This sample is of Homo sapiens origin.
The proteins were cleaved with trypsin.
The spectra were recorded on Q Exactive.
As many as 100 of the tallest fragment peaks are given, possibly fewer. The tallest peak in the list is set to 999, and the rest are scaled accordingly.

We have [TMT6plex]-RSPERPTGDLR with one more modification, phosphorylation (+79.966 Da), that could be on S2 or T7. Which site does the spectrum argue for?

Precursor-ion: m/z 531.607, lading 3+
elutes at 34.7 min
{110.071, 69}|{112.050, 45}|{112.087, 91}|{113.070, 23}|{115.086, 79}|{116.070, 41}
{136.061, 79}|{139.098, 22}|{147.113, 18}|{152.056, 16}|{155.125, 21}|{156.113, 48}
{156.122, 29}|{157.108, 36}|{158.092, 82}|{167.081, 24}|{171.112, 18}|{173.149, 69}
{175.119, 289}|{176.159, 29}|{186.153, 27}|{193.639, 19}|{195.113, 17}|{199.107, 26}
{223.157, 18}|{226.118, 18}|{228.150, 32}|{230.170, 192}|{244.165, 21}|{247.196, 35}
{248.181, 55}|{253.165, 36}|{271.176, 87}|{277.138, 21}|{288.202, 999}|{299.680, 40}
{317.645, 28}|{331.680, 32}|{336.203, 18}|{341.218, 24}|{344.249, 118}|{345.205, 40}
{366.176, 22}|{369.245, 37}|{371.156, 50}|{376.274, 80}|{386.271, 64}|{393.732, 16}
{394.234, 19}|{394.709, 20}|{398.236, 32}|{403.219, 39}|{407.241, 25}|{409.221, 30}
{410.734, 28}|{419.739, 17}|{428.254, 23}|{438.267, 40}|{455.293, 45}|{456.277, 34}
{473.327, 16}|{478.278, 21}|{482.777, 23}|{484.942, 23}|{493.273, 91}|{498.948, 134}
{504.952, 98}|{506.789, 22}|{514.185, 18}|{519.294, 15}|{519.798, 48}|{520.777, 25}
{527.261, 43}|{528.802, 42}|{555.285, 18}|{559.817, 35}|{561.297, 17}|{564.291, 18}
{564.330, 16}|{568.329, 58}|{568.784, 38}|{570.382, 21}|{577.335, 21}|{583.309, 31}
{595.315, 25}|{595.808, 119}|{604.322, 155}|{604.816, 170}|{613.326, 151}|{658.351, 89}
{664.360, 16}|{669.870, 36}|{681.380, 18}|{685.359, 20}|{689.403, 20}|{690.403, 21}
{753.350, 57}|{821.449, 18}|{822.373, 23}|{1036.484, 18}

The modification resides on S2; written in full, [TMT6plex]-RS[Phospho]PERPTGDLR. The assignment to S2 agrees with b2(2+) at 277.138, y9(2+) at 520.777 and y6 at 658.351, while the assignment to T7 does not.

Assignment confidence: confident
Peak assignments: 175.119 y1, 288.202 y2, 561.297 y5, 658.351 y6, 520.777 y9(2+), 386.271 b1, 193.639 b1(2+), 277.138 b2(2+), 157.108 y1-18, 158.092 y1-17, 271.176 y2-17, 555.285 y10-98(2+), 455.293 b2-98, 228.150 b2-98(2+), 604.322 b9-98(2+), 498.948 precursor-98(3+), 171.112 int PT-28, 199.107 int PT, 371.156 int PTGD, 112.087 immonium R-17, 230.170 cleaved tag